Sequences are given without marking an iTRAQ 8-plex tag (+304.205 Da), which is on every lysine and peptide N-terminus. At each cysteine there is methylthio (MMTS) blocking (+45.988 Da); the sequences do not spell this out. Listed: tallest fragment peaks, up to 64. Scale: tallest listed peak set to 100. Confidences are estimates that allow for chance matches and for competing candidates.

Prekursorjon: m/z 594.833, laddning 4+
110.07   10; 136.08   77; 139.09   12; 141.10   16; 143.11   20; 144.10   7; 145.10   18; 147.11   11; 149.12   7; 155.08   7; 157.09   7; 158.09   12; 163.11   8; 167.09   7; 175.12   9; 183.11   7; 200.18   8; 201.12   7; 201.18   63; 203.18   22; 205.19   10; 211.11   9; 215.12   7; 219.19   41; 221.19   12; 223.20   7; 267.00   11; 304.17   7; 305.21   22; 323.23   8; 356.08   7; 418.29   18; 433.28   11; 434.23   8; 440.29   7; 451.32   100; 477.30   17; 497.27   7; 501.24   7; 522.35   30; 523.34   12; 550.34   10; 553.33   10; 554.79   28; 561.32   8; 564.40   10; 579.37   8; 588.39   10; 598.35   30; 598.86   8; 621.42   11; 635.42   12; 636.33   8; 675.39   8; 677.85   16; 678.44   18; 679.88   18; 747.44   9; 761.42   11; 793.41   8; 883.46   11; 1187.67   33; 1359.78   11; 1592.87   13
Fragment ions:
451.32  y1
136.08  immonium Y
554.79  b7^2
305.21  intact tag
678.44  y4
621.42  y3
564.40  y2
636.33  b8^2
793.41  b11^2
497.27  b6^2
Potential peptides: {"GRVNFDDYTVNLGGLK": "99%"}
Mods: only the fixed ones | Calculated monoisotopic mass: 2375.3059 Da | Intensity explained: 29% | Measured neutral mass: 2375.303 Da | Order taken from the database: G1-D6, T9-N11

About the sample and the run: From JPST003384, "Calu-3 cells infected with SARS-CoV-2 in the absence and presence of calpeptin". The biological source of the sample is Homo sapiens. Sample details: strain: Calu-3; material: cells. Proteins were digested with trypsin. Instrument used: TripleTOF 5600.